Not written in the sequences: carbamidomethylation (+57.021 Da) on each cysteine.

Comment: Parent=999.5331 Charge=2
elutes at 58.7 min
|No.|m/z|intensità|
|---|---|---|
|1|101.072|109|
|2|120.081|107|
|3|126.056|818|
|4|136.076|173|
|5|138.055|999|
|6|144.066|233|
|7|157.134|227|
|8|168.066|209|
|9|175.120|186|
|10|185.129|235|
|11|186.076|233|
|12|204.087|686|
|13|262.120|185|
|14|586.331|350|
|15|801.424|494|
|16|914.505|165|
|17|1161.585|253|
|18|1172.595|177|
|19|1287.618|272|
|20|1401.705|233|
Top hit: AILTAQLDEELGGTPVQSR (0.90)
PTMs: none
Calculated mass: 1997.0429 Da
Error: +4.4 ppm
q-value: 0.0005
Protein: Gelsolin (GSN, Q28372)
Position in protein: 456-474
Protein's organism: Equus caballus
Observed mass: 1997.052 Da
Termini: one end was not made by the enzyme
Residues the ladder does not order: A1-I2, L3-L7, G12-T14, P15-S18
Fragment matches: 175.120 -> y1 +R | 586.331 -> y5 | 801.424 -> y8 +GGT | 914.505 -> y9 +L | 1172.595 -> y11 +EE | 1287.618 -> y12 +D | 185.129 -> b2 +AI | 157.134 -> a2 | 101.072 -> Q immonium

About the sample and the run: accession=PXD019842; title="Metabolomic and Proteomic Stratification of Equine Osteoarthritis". The sample originates from Equus caballus. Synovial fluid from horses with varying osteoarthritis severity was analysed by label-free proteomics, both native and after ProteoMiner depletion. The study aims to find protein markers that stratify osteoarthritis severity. Sample details: material: synovial fluid; extract: ProteoMiner depleted. Proteins were digested with trypsin. Spectrometer: Q Exactive.